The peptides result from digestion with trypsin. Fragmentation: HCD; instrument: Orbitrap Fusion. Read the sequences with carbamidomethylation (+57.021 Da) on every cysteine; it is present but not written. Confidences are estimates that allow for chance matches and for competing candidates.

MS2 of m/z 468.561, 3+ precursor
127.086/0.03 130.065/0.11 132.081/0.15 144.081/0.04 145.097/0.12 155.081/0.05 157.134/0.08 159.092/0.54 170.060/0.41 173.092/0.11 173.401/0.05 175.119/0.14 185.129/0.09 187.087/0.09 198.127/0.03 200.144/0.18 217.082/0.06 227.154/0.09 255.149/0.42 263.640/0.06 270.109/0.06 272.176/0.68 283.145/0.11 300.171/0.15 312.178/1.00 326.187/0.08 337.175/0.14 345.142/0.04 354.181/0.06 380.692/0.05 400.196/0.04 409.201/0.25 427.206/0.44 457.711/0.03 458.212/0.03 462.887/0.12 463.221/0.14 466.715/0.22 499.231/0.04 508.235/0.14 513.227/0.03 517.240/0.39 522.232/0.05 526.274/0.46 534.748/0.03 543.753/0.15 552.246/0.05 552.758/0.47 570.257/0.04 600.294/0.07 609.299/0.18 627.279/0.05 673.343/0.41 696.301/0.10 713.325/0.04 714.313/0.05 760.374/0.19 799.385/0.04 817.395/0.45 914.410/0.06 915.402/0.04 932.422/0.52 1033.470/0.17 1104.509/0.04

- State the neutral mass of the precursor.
  M = (m/z − 1.00728) × 3 = 1402.661 Da.

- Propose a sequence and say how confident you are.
  * WLATDGSFVDHR | 99%

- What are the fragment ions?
  175.119: y1+; 312.178: y2+; 427.206: y3+; 526.274: y4+; 263.640: y4++; 673.343: y5+; 337.175: y5++; 760.374: y6+; 380.692: y6++; 817.395: y7+; 409.201: y7++; 932.422: y8+; 466.715: y8++; 1033.470: y9+; 517.240: y9++; 1104.509: y10+; 552.758: y10++; 609.299: y11++; 300.171: b2+; 799.385: y7-H2O+; 400.196: y7-H2O++; 914.410: y8-H2O+; 915.402: y8-NH3+; 457.711: y8-H2O++; 508.235: y9-H2O++; 543.753: y10-H2O++; 600.294: y11-H2O++; 713.325: b7-H2O+; 272.176: a2+; 462.887: precursor-NH3+++; 145.097: AT-CO internal; 155.081: AT-H2O internal; 157.134: LA-CO internal; 173.092: AT internal; 185.129: LA internal; 217.082: TD internal; 345.142: ATDG internal; 499.231: FVDH internal; 159.092: Imm-W; 458.212: y8-H2O++ isotope; 463.221: precursor-NH3+++ isotope

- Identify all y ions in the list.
  y1, y2, y3, y4, y5, y6, y7, y8, y9, y10 and y11.

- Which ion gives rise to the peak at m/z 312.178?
  m/z 312.178 corresponds to y2+, i.e. the last 2 residues (HR), charge 1+.

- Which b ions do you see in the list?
  b2.